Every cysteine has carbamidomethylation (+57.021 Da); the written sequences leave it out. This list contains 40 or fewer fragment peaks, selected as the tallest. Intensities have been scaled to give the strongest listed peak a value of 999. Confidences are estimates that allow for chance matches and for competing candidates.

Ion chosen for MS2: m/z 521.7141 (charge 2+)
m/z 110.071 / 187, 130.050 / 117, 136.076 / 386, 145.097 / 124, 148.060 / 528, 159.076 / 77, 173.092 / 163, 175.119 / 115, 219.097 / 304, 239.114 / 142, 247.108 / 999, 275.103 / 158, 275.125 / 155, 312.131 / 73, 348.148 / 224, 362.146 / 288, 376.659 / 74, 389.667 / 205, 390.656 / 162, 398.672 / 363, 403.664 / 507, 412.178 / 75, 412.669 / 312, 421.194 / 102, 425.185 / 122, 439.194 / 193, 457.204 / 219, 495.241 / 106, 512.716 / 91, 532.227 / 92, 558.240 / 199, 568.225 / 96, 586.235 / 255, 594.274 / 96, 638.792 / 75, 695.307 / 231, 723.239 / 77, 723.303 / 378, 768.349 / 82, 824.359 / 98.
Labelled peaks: y1 148.060 | y2 219.097 | y4 457.204 | b2 275.103 | b6++ 362.146 | b7++ 412.669 | y1-H2O 130.050 | y4-H2O 439.194 | b7-H2O++ 403.664 | a2 247.108 | int TA-CO 145.097 | int TA 173.092 | int HT 239.114 | int HH 275.125 | int SSH 312.131 | immonium H 110.071 | immonium Y 136.076
Peptide candidates:
1. [Gln->pyro-Glu]-QYSSHHTAE, secure, 99%
Molecular formula: C44H59N13O17; Theoretical neutral mass: 1041.4152 Da; Matched intensity: 59%; Cleavages seen: 5 of 8; Neutral mass: 1041.414 Da

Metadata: The biological source of the sample is Homo sapiens. The sample: clinical group: histologically normal; time: adult; material: adrenal gland; extract: SDS-PAGE gel protein fractionation; method: gel fractionation, LTQ Orbitrap Elite; fraction: 10. Note that fragmentation was by HCD.